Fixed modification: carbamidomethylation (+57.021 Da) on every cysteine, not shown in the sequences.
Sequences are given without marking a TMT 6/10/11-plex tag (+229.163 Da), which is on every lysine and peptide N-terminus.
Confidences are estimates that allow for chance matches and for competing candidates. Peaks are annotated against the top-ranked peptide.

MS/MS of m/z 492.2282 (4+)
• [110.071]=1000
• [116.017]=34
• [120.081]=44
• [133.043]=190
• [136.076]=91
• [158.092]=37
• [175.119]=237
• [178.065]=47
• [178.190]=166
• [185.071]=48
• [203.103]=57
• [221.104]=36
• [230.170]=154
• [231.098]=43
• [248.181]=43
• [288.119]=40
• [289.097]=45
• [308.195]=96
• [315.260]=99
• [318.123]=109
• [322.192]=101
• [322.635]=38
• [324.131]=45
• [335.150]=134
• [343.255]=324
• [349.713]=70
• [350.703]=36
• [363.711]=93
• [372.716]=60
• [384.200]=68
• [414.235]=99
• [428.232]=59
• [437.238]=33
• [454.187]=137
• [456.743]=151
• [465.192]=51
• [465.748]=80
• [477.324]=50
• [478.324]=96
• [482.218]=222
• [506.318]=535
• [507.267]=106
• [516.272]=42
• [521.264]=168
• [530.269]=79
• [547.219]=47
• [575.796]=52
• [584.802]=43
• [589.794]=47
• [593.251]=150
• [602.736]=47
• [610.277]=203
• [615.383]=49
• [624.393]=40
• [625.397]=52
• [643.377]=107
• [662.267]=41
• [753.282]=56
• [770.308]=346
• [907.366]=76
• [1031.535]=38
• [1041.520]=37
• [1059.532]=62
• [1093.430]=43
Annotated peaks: 175.119 y1 | 335.150 y2 | 482.218 y3 | 610.277 y4 | 770.308 y5 | 907.366 y6 | 454.187 y6^2+ | 1093.430 y8 | 547.219 y8^2+ | 662.267 y10^2+ | 343.255 b1 | 506.318 b2 | 643.377 b3 | 322.192 b3^2+ | 372.716 b4^2+ | 437.238 b5^2+ | 465.748 b6^2+ | 1059.532 b7 | 530.269 b7^2+ | 158.092 y1-NH3 | 318.123 y2-NH3 | 465.192 y3-NH3 | 593.251 y4-NH3 | 753.282 y5-NH3 | 602.736 y9-H2O^2+ | 363.711 b4-H2O^2+ | 428.232 b5-H2O^2+ | 456.743 b6-H2O^2+ | 1041.520 b7-H2O | 521.264 b7-H2O^2+ | 589.794 b8-H2O^2+ | 315.260 a1 | 478.324 a2 | 615.383 a3 | 1031.535 a7 | 203.103 internal-TE-CO | 231.098 internal-TE | 288.119 internal-TEG | 289.097 internal-CQ | 324.131 internal-GEH | 110.071 H immonium | 120.081 F immonium | 133.043 C(cam) immonium | 136.076 Y immonium | 230.170 cleaved tag
ID: LYHTEGEHCQFCR (high)
Mods: only the fixed ones
Theoretical neutral mass: 1964.8824 Da
Mass error: +0.6 ppm
Matched intensity: 83%
Backbone bonds with an ion: 12 of 12
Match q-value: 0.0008
Order taken from the database: none

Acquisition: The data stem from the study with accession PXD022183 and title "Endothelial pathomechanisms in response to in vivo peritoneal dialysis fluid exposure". Origin (species): Homo sapiens. The proteins underwent trypsin digestion. Spectra from Q Exactive, fragmentation method HCD.